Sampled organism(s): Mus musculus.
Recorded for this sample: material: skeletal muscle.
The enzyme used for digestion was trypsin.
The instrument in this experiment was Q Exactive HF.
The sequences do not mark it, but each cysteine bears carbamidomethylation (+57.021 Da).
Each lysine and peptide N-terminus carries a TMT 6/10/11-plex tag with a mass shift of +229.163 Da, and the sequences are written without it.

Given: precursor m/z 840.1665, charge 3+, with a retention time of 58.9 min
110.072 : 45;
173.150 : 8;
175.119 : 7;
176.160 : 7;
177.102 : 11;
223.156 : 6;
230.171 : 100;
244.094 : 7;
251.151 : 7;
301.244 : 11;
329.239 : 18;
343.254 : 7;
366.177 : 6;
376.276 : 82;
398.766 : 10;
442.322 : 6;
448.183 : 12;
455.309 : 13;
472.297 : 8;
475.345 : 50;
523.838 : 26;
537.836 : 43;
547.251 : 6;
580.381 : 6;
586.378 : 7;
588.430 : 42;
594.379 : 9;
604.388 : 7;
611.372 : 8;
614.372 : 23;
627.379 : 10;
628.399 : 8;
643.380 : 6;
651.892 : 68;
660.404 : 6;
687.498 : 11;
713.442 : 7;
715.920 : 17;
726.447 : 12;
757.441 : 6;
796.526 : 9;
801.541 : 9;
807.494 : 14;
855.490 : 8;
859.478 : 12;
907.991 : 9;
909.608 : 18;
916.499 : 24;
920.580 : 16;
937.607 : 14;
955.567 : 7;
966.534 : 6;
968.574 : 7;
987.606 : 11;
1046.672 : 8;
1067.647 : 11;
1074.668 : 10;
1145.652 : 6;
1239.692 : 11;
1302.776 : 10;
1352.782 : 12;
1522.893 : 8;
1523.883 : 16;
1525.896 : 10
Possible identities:
#1 LERPVIHIDQTGENVIVK: high, 99%
Chemical formula: C107[13C]8H194N28[15N]2O32
Mass error: +3.7 ppm
Matched intensity: 68%
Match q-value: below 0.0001
Protein: Amine oxidase [flavin-containing] B (Maob, Q8BW75)
Position in protein: 231-248
Species: Mus musculus
Measured neutral mass: 2517.478 Da
Residues whose order the peaks leave open: P4-I6, G12-E13
Fragment assignments: y1 at 376.28 | y2 at 475.35 | y3 at 588.43 | y4 at 687.50 | y5 at 801.54 | y7 at 987.61 | b1 at 343.25 | b2 at 472.30 | b3 at 628.40 | b6 at 937.61 | b7 at 1074.67 | b7(2+) at 537.84 | b8(2+) at 594.38 | b9 at 1302.78 | b9(2+) at 651.89 | b10(2+) at 715.92 | b13(2+) at 859.48 | b14(2+) at 916.50 | b3-NH3 at 611.37 | b5-NH3 at 807.49 | b6-NH3 at 920.58 | b9-NH3(2+) at 643.38 | b11-H2O(2+) at 757.44 | b14-NH3(2+) at 907.99 | a6 at 909.61 | a7 at 1046.67 | int. IH-CO at 223.16 | int. DQ at 244.09 | int. IH at 251.15 | int. HID at 366.18 | H immonium at 110.07 | cleaved tag at 230.17